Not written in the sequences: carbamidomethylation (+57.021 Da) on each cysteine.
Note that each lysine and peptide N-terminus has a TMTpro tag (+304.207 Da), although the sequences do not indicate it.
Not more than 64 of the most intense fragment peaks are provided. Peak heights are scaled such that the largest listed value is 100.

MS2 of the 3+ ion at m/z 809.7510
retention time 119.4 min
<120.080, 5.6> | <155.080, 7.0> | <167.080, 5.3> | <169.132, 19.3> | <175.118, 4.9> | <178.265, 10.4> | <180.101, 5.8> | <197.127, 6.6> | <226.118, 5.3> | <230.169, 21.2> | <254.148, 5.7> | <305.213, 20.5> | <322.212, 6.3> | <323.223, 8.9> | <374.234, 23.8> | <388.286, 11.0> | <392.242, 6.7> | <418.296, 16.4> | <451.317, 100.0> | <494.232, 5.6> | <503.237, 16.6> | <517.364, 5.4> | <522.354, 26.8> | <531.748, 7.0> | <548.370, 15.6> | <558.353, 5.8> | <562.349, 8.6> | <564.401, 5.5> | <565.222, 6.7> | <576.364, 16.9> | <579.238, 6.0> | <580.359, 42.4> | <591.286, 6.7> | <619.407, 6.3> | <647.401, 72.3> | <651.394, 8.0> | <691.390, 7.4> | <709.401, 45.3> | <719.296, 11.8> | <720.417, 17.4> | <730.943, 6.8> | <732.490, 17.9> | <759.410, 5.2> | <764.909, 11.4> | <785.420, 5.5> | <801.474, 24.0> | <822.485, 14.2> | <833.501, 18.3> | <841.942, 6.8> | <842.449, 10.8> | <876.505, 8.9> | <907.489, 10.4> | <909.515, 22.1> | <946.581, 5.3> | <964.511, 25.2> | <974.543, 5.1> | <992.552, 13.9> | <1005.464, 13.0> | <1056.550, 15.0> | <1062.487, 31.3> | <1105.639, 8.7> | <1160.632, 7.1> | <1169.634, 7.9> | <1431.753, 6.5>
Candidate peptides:
1. S[Phospho]PPPGNAGPVIM[Oxidation]SLEEK, low
2. S[Phospho]PPPGNAGPVIM[Oxidation]SIEEK, low
Mass alone cannot separate the I and L versions.
Measured neutral mass: 2426.231 Da
Interpreted peaks under the best match:
| m/z | ion |
|---|---|
| 451.317 | y1 |
| 580.359 | y2 |
| 709.401 | y3 |
| 822.485 | y4 |
| 909.515 | y5 |
| 1056.550 | y6 |
| 1169.634 | y7 |
| 1005.464 | b7 |
| 1062.487 | b8 |
| 562.349 | y2-H2O |
| 691.390 | y3-H2O |
| 992.552 | y6-CH4SO |
| 1105.639 | y7-CH4SO |
| 907.489 | b7-H3PO4 |
| 964.511 | b8-H3PO4 |
| 1160.632 | b10-H3PO4 |
| 226.118 | internal AGP |
| 254.148 | internal GPV |
| 494.232 | internal PPGNAG |
| 305.213 | tag ion |

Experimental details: Phosphoproteomics runs (pSer/pThr/pTyr) of TMT-labelled multiplexed samples, acquired in several TMT batches, each fractionated before LC-MS. Protease for the digest: trypsin. Note that fragmentation was by HCD.